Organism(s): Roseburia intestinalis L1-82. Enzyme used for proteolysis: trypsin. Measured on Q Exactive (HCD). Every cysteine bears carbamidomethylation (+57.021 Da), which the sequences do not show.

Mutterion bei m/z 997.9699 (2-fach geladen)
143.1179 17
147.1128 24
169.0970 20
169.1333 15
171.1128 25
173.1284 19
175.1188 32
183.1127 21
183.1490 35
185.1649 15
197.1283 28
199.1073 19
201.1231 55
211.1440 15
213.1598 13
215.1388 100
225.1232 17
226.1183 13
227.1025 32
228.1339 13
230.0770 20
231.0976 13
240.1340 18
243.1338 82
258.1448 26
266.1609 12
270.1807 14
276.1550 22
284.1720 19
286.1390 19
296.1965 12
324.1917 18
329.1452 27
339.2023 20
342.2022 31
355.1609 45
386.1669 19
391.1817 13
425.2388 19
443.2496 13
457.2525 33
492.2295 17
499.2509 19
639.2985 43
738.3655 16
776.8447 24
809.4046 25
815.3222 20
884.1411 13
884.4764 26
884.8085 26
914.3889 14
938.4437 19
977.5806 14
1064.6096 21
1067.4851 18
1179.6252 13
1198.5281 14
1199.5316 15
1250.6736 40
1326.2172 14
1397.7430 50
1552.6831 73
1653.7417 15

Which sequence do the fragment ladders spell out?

In neutral form, the 2+ precursor at m/z 997.9699 has a mass of 1993.925 Da.

y ladder from the C-terminus, baseline water + proton = 19.018:
y1 147.1128: +128.0950 = K
y2 276.1550: +129.0422 = E
y3 391.1817: +115.0267 = D
y4 492.2295: +101.0478 = T
y5 639.2985: +147.0690 = F
y6 738.3655: +99.0670 = V
y7 809.4046: +71.0391 = A
y8 938.4437: +129.0391 = E
y9 1067.4851: +129.0414 = E
y10 1198.5281: +131.0430 = M
y? 1552.6831: +354.1550 = an unread stretch
y? 1653.7417: +101.0586 = T
The whole peptide (MH+) lies 341.19 above the last y ion, matching an unread stretch

With a proton (1.007) as the starting point, the b ladder from the N-terminus reads:
b2 243.1338: +242.1265 = possibly E + L/I, or K + N (order not shown)
b3 342.2022: +99.0684 = V
b4 443.2496: +101.0474 = T

So far the sequence reads [gap 242.1265]VT[gap 354.1550]MEEAVFTDEK, with masses in place of the unread parts.

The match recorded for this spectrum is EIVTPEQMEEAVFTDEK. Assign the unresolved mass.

EI accounts for the 242.1265 gap (calc. 242.127).
PEQ accounts for the 354.1550 gap (calc. 354.154).
Total: 1993.919 Da calculated, 1993.925 Da from the precursor.

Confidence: near certain, 99%
Assignments:
143.1179 int. AV-CO
147.1128 y1
171.1128 int. AV
173.1284 int. VT-CO
183.1127 int. VT-H2O
185.1649 int. IV-CO
199.1073 int. TP
201.1231 int. VT
213.1598 int. IV
215.1388 a2
225.1232 b2-H2O
227.1025 int. PE
243.1338 b2
258.1448 y2-H2O
276.1550 y2
324.1917 b3-H2O
342.2022 b3
355.1609 int. PEQ
391.1817 y3
425.2388 b4-H2O
443.2496 b4
492.2295 y4
639.2985 y5
738.3655 y6
776.8447 y13^2+
809.4046 y7
938.4437 y8
1067.4851 y9
1198.5281 y10
1199.5316 y10 isotope
1552.6831 y13
1653.7417 y14